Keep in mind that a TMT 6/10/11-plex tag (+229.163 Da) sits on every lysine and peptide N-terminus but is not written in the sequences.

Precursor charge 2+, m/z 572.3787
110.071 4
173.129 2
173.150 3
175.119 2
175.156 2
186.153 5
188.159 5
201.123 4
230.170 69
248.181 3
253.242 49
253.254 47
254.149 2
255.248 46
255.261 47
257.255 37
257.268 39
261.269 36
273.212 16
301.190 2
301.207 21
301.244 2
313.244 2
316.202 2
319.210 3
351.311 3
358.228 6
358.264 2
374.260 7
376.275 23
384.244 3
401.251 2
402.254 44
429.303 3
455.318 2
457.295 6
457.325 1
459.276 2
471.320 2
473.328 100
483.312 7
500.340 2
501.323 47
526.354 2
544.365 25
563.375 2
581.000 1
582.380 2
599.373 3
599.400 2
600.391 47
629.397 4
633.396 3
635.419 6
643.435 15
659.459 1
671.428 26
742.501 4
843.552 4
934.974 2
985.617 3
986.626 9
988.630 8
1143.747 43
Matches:
1. ATVVAPK | 99%
Modifications: only the fixed ones
Chemical formula: C47[13C]8H96N10[15N]2O13
Theoretical neutral mass: 1142.7429 Da
Mass error: -0.0 ppm
Share of listed intensity explained: 56%
Bond coverage: 6 of 6
Precursor neutral mass: 1142.743 Da
Peaks accounted for:
  173.129 int(TV-CO)
  201.123 int(TV)
  230.170 intact tag
  273.212 a1
  301.207 b1
  358.264 y1-H2O
  374.260 a2
  376.275 y1
  384.244 b2-H2O
  402.254 b2
  455.318 y2-H2O
  473.328 y2
  483.312 b3-H2O
  501.323 b3
  526.354 y3-H2O
  544.365 y3
  563.375 p-H2O²⁺
  582.380 b4-H2O
  600.391 b4
  643.435 y4
  671.428 b5
  742.501 y5
  843.552 y6
  1143.747 p

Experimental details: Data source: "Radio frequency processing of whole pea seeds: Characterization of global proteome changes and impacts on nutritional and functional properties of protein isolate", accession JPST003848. The sample material stems from Lathyrus oleraceus subsp. oleraceus. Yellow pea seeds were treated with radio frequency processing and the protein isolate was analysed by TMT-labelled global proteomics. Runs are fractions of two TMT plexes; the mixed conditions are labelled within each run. Digestion: trypsin. Spectra from Q Exactive.